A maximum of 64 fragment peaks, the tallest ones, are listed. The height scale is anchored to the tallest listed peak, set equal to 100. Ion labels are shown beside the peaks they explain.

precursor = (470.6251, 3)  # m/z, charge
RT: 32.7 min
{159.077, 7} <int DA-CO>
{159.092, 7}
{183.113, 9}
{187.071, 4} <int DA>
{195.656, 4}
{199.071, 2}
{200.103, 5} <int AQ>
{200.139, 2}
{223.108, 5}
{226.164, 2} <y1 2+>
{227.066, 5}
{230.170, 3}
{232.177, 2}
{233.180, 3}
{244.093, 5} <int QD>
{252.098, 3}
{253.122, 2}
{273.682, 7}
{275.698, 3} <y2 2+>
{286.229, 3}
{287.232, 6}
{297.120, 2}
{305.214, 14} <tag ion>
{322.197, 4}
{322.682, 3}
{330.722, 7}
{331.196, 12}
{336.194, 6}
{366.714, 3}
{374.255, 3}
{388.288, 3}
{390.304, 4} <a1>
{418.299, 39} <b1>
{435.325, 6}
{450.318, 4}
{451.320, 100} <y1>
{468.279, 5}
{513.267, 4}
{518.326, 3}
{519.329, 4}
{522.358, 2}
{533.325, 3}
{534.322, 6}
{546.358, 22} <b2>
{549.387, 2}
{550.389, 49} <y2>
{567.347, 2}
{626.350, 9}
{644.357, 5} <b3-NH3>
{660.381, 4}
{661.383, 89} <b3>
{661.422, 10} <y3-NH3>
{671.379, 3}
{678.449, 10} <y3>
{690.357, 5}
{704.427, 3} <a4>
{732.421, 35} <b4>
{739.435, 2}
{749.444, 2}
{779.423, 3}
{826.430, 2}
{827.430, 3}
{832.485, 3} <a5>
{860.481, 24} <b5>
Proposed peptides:
1. [TMTpro]-LQDAQVK[TMTpro], 99%
Modifications: a TMTpro tag on the N-terminus and a TMTpro tag on K7
Monoisotopic mass: 1408.8535 Da
Error: -0.0 ppm
Intensity explained: 70%
Backbone bonds with an ion: 6 of 6
Protein match: Exportin-1 (Xpo1, Q6P5F9)
Residues: 989-995
Taxon: Mus musculus
Specificity: one end was not made by the enzyme

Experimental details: The biological material was derived from Mus musculus. Sample conditions: extract: streptavidin-enriched biotinylated proteins; fraction: fraction 6. enzyme=trypsin. Method used for fragmentation: HCD.